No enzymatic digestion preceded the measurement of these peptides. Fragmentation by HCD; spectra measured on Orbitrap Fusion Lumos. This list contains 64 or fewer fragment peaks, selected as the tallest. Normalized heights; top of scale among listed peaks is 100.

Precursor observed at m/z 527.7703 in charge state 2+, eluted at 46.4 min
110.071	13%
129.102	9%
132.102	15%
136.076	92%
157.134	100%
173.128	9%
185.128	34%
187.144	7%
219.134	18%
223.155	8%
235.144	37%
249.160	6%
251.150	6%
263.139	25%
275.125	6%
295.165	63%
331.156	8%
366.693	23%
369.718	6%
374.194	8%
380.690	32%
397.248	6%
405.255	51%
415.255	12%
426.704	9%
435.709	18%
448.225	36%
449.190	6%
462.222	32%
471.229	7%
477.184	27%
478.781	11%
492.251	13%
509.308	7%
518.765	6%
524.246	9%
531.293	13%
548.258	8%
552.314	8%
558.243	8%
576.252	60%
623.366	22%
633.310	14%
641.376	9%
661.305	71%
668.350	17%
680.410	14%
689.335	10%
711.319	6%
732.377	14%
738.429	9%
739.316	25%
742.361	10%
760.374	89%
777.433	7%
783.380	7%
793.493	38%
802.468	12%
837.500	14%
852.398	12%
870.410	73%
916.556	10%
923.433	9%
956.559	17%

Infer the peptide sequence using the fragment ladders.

For precursor m/z 527.7703 and charge 2+: neutral mass 1053.526 Da.

y series, C-terminal end first, starting from the mass of water plus a proton (19.018):
y1 132.102: +113.084 = L/I
y2 295.165: +163.063 = Y
y4 531.293: +236.128 = a gap (could be H + V, in either order)
y5 668.350: +137.057 = H
y6 783.380: +115.030 = D
y7 870.410: +87.030 = S
Step from the final y ion to the whole peptide (MH+): 184.12 = a gap (could be A + L/I, in either order)

b ladder (N-terminus first), start = proton (1.007):
b2 185.128: +184.121 = a gap (could be A + L/I, in either order)
b 524.246: +339.118 = a gap (residues unknown)
b 661.305: +137.059 = H
b 760.374: +99.069 = V
b 923.433: +163.059 = Y
Between the last b ion and the whole peptide (MH+ - H2O): 113.09 = L/I

Result: [184.121 Da]SDHHVYL, incomplete where a mass is shown. I and L are not distinguished.

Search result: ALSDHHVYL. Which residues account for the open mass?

The gap of 184.121 is AL, calculated 184.121.
The whole peptide comes to 1053.524 Da, against 1053.526 measured.

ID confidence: firm
Peak assignments: imm(H) 110.071, y1 132.102, imm(Y) 136.076, a2 157.134, b2 185.128, int. HH 275.125, y2 295.165, b6^2+ 331.156, int. HHV 374.194, b7^2+ 380.690, y7-H2O^2+ 426.704, y7^2+ 435.709, b8^2+ 462.222, int. SDHH 477.184, y8^2+ 492.251, parent-H2O^2+ 518.765, b5 524.246, y4 531.293, a6 633.310, b6 661.305, y5 668.350, a7 732.377, b7-H2O 742.361, b7 760.374, y6 783.380, y7-H2O 852.398, y7 870.410, b8 923.433
Likely interfering peptide: VYIKHPVSL, 2+, precursor 528.32. Ions: y2 219.134, b2 263.139, y4 415.255, y5 552.314, b5 641.376, y6 680.410, b6 738.429, y7 793.493, b7 837.500, y8 956.559